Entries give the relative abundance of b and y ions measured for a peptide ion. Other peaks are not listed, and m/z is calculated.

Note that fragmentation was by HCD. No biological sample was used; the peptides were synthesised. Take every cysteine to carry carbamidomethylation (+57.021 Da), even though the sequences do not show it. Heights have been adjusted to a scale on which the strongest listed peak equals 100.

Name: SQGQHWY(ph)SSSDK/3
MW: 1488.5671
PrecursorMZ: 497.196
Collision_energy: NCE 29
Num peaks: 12
147.113 10 y1
216.098 20 b2
262.140 5 y2
349.172 5 y3
436.204 5 y4
476.676 6 y7++
523.236 14 y5
545.206 44 y8++
637.746 100 y10++
766.266 15 y6
952.345 21 y7
1089.404 6 y8

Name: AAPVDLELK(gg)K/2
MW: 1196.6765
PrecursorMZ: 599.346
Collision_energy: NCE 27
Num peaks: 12
143.081 2 b2
147.113 1 y1
240.134 2 b3
389.251 2 y2
502.335 3 y3
528.308 100 y8++
563.827 4 y9++
631.377 4 y4
744.461 4 y5
859.488 16 y6
958.557 5 y7
1055.609 7 y8

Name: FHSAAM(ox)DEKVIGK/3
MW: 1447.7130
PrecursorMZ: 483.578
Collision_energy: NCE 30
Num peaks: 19
147.113 46 y1
204.134 52 y2
285.135 100 b2
317.218 28 y3
337.216 20 y6++
372.167 6 b3
394.729 5 y7++
416.287 12 y4
468.247 17 y8++
503.766 25 y9++
514.241 14 b5
539.284 19 y10++
544.382 15 y5
566.758 13 b10++
582.800 79 y11++
651.330 11 y12++
776.303 13 b7
788.451 18 y7
905.346 9 b8

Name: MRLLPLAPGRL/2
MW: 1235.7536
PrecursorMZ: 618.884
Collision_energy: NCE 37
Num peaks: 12
132.102 20 y1
288.149 28 b2
306.189 12 b5++
442.277 16 y4
513.314 12 y5
514.317 28 b4
553.337 26 b10++
723.451 100 y7
724.454 43 b6
795.491 69 b7
836.535 39 y8
949.619 28 y9